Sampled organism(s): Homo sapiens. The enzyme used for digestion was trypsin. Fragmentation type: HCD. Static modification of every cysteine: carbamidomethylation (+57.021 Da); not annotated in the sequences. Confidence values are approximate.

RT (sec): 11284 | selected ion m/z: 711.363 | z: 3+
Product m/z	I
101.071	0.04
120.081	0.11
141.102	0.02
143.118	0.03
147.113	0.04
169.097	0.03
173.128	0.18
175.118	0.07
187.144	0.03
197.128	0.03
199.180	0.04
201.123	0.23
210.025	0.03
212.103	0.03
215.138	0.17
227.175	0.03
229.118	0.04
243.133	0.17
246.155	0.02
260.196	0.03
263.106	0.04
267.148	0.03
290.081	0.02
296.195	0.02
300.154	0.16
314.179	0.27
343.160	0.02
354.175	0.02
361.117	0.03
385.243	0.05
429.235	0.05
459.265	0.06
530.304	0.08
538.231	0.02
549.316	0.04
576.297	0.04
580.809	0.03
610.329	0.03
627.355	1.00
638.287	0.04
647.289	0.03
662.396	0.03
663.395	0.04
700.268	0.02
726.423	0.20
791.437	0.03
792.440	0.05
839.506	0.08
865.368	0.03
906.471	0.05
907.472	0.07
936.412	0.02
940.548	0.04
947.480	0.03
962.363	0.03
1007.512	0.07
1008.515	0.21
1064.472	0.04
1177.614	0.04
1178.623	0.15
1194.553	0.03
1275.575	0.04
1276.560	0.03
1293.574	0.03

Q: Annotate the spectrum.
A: 175.118 [y1 +R]; 459.265 [y4 +GQV]; 530.304 [y5 +A]; 627.355 [y6 +P]; 314.179 [y6++]; 726.423 [y7 +V]; 839.506 [y8 +L]; 940.548 [y9 +T]; 201.123 [b2 +SL]; 429.235 [b4 +LD]; 576.297 [b5 +F]; 865.368 [b7 +CE]; 936.412 [b8 +A]; 1064.472 [b9 +Q]; 1293.574 [b11 +QT]; 610.329 [y6-NH3]; 296.195 [b3-H2O]; 1275.575 [b11-H2O]; 1276.560 [b11-NH3]; 173.128 [a2]; 141.102 [int PA-CO]; 169.097 [int PA]; 187.144 [int TL-CO]; 197.128 [int VP]; 199.180 [int LL-CO]; 215.138 [int TL]; 227.175 [int LL]; 229.118 [int LD]; 290.081 [int CE]; 354.175 [int PAGQ]; 361.117 [int CEA]; 101.071 [Q immonium]; 120.081 [F immonium]

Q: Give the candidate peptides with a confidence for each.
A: SLLDFCEAQQTLVPAGQVR (confidence 99%)

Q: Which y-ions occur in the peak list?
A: y1, y4, y5, y6, y7, y8 and y9.

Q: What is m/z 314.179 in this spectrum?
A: At m/z 314.179: y6++, corresponding to the last 6 residues (PAGQVR), charge 2+.

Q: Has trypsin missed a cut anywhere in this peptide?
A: No.